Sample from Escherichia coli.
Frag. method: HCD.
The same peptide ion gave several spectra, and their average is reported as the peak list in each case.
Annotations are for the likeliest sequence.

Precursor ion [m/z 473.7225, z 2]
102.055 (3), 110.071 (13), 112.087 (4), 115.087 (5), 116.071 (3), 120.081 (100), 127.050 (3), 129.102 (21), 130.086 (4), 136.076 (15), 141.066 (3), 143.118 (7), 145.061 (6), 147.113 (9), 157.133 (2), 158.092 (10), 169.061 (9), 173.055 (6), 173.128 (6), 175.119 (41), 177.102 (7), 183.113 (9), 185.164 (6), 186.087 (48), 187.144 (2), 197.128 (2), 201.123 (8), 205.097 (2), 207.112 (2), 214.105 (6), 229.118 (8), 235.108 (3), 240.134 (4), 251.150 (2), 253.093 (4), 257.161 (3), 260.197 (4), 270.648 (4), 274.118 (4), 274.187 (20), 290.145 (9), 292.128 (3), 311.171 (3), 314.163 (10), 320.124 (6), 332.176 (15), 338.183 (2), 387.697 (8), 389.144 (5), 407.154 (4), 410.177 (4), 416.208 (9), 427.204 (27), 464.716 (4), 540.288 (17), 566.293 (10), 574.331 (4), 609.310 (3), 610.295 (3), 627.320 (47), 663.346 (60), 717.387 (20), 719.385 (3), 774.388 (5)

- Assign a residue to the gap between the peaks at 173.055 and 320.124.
  The gap is 147.069, which matches phenylalanine (F), residue mass 147.068.

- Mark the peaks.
  120.081 (imm(F)); 627.320 (y5); 175.119 (y1); 427.204 (y3); 540.288 (y4); 110.071 (imm(H)); 314.163 (y5(2+)); 158.092 (y1-NH3); 290.145 (y2); 416.208 (y7(2+)); 183.113 (SL-H2O internal); 201.123 (SL internal); 387.697 (y6(2+)); 177.102 (GF-CO internal); 173.055 (b2); 173.128 (SL-CO internal); 145.061 (a2); 320.124 (b3); 774.388 (y6); 389.144 (b4-H2O); 112.087 (imm(R-NH3)); 464.716 (prec-H2O(2+)); 270.648 (y4(2+)); 253.093 (HD internal); 410.177 (y3-NH3); 407.154 (b4); 292.128 (a3); 610.295 (y5-NH3); 609.310 (y5-H2O); 235.108 (FS internal); 205.097 (GF internal); 251.150 (LH internal); 207.112 (FS-CO internal); 338.183 (SLH internal)

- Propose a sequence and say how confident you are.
  DGFSLHDR 99%

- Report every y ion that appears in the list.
  y1, y2, y3, y4, y5, y6 and y7.

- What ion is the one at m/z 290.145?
  The peak at m/z 290.145 is y2: the last 2 residues (DR), charge 1+.

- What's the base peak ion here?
  m/z: 120.081 | Ion: imm(F) | Description: the immonium ion of phenylalanine